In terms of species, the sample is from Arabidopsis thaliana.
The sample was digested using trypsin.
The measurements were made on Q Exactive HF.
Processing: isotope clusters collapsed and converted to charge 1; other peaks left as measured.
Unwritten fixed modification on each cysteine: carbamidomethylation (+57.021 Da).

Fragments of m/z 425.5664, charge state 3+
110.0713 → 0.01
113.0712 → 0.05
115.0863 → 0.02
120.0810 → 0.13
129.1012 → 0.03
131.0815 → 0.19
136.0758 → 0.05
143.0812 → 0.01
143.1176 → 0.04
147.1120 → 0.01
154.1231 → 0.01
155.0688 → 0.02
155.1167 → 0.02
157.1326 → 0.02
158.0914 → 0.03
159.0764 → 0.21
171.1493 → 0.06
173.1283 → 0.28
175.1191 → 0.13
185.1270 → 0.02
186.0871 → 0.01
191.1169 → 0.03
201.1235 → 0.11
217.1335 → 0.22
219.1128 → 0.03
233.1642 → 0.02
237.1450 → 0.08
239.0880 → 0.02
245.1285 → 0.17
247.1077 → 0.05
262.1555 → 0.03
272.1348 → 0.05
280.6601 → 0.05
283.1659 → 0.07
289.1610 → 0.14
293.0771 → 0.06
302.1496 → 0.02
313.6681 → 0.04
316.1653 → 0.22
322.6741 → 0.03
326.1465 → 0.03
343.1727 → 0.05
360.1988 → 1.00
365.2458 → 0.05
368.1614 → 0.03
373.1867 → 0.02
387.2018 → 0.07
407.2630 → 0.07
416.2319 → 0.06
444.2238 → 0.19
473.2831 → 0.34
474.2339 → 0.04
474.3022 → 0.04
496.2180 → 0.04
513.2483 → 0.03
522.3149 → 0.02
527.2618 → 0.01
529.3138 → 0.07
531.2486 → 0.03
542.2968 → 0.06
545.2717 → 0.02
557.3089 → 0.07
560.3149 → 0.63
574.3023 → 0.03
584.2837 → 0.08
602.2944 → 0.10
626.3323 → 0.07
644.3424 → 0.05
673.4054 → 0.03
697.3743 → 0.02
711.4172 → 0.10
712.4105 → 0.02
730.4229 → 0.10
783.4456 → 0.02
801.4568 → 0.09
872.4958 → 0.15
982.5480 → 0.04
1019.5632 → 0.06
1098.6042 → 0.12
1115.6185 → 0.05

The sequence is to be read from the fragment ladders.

Precursor m/z 425.5664, charge 3+, neutral mass 1273.677 Da.

With water plus a proton (19.018) as the starting point, the y ladder from the C-terminus reads:
y1 175.1191: +156.1013 = R
y2 289.1610: +114.0419 = N
y3 360.1988: +71.0378 = A
y4 473.2831: +113.0843 = L/I
y5 560.3149: +87.0318 = S
y6 673.4054: +113.0905 = L/I
y7 730.4229: +57.0175 = G
y8 801.4568: +71.0339 = A
y9 872.4958: +71.0390 = A
y10 1019.5632: +147.0674 = F
MH+ minus the last y ion: 255.12 = a stretch of undetermined residues

b series, reading in from the N-terminus, initial value a proton (1.007):
b2 159.0764: +158.0691 = maybe A + S, or G + T; order not shown
b? 474.2339: +315.1575 = a stretch of undetermined residues
b? 545.2717: +71.0378 = A
b? 602.2944: +57.0227 = G

The complement of y 1019.5632 lies 97.05 from b 159.0764: P

The steps fix [gap 158.0691]PFAAGLSLANR, where a mass stands for residues that they leave open. I and L are not distinguished.

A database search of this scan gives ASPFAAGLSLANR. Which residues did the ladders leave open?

158.0691 = AS (calculated 158.069)
Whole peptide: calculated 1273.678 Da, measured 1273.677.

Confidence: 99%
Peaks accounted for:
y3: 360.1988
y5: 560.3149
y4: 473.2831
int. LS-CO: 173.1283
int. PFA: 316.1653
int. PF-CO: 217.1335
b2: 159.0764
a2: 131.0815
int. PFAAG: 444.2238
int. PF: 245.1285
y9: 872.4958
y2: 289.1610
Imm-F: 120.0810
y1: 175.1191
y11-H2O: 1098.6042
int. LS: 201.1235
b7: 602.2944
y7: 730.4229
y8: 801.4568
y4 2+: 237.1450
b7-H2O: 584.2837
int. PFAA: 387.2018
int. PFAAGL: 557.3089
y10: 1019.5632
y3-NH3: 343.1727
y5 2+: 280.6601
y2-NH3: 272.1348
b5: 474.2339
int. FA: 219.1128
y1-NH3: 158.0914
y6: 673.4054
int. FA-CO: 191.1169
a7: 574.3023
int. LA-CO: 157.1326
y8-H2O: 783.4456
y7-H2O: 712.4105
b6: 545.2717
int. LA: 185.1270
int. AA-CO: 115.0863
int. AA: 143.0812
b6-H2O: 527.2618
int. AN: 186.0871